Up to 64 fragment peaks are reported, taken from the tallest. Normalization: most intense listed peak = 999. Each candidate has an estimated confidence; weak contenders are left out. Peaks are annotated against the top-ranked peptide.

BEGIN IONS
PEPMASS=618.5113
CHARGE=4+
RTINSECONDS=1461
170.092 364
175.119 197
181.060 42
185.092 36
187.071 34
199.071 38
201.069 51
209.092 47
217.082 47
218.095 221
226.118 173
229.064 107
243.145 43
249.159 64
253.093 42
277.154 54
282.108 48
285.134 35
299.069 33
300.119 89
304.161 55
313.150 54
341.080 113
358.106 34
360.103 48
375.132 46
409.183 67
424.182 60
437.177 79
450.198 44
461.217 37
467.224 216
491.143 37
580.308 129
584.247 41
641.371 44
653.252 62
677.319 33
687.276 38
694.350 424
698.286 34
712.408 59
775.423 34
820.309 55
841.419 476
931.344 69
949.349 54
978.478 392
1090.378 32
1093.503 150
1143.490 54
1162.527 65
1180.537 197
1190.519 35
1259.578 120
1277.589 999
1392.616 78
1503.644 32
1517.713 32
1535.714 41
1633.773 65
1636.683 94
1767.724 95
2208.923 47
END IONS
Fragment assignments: y1 +R at 175.119, y2 +E at 304.161, y3 +Y at 467.224, y4 +I at 580.308, y5 +N at 694.350, y6 +F at 841.419, y7 +H at 978.478, y8 +D at 1093.503, y9 +S at 1180.537, y10 +P at 1277.589, y11 +D at 1392.616, y13 +DE at 1636.683, y14 +M at 1767.724, b3 +NME at 375.132, y3-NH3 at 450.198, y5-NH3 at 677.319, y9-H2O at 1162.527, y10-H2O at 1259.578, y12-H2O at 1503.644, y18-NH3 at 2208.923, b2-NH3 at 229.064, b3-NH3 at 358.106, b6-NH3 at 687.276, a2 at 218.095, internal PS at 185.092, internal ES-H2O at 199.071, internal ES at 217.082, internal NK at 243.145, internal IY-CO at 249.159, internal DH at 253.093, internal IY at 277.154, internal DPS-H2O at 282.108, internal HF at 285.134, internal DPS at 300.119, internal DED at 360.103, internal PSDH at 437.177, internal SNKM at 461.217, internal MDED at 491.143, internal PSDHF at 584.247, internal PSDHFN at 698.286
Peptide call: NMESNKMDEDPSDHFNIYER, 99%
Modified residues: none
Elemental formula: C102H151N29O39S2
Monoisotopic mass: 2470.0165 Da
Precursor mass error: -0.2 ppm
Explained intensity: 75%
Cleavages seen: 14 of 19
Protein: DnaJ protein, putative (PF3D7_0629200, C6KTC7)
Neutral mass: 2470.016 Da
Order not fixed by the main ion series: N1-E3, S4-K6, D8-E9

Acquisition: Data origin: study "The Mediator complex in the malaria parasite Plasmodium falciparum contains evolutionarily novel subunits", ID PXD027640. The sample originates from Plasmodium falciparum 3D7. Recorded for this sample: strain: 3D7; genotype: PfMed31 HA-tagged; treatment: bait: PfMed31-HA. Enzyme used for proteolysis: trypsin. Acquisition instrument: Q Exactive.